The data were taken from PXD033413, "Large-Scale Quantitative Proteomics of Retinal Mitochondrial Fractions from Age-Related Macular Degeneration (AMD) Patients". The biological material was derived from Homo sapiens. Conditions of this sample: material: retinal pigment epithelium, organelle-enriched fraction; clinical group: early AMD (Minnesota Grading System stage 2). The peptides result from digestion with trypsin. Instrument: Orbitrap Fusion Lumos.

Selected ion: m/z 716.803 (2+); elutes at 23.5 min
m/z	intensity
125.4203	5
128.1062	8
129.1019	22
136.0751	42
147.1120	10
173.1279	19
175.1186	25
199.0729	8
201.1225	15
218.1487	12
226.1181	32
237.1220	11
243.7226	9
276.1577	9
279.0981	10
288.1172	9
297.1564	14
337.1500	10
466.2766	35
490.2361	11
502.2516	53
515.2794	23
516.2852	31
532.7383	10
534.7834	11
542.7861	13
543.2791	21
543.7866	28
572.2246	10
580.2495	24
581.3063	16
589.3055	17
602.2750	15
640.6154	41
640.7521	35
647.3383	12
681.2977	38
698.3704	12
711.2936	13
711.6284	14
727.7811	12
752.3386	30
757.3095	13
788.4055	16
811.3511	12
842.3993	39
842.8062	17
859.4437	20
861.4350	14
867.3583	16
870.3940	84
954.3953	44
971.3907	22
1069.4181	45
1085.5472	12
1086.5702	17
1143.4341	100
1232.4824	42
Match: VTYDSDATSSAC(+57.02)R
Probability: 0.99
Elemental formula: C56H89N17O25S
Monoisotopic mass: 1431.5936 Da
Bonds covered: 8 of 12
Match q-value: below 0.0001
From protein: Leptin receptor gene-related protein (LEPROT, O15243)
Species: Homo sapiens
Stretches of unproven order: V1-T2, S9-C12
Fragment ions: 1069.42 y10; 954.40 y9; 136.08 imm. Y; 1232.48 y11; 681.30 y6; 752.34 y7; 175.12 y1; 580.25 y5; 173.13 a2; 867.36 y8; 201.12 b2; 288.12 internal DAT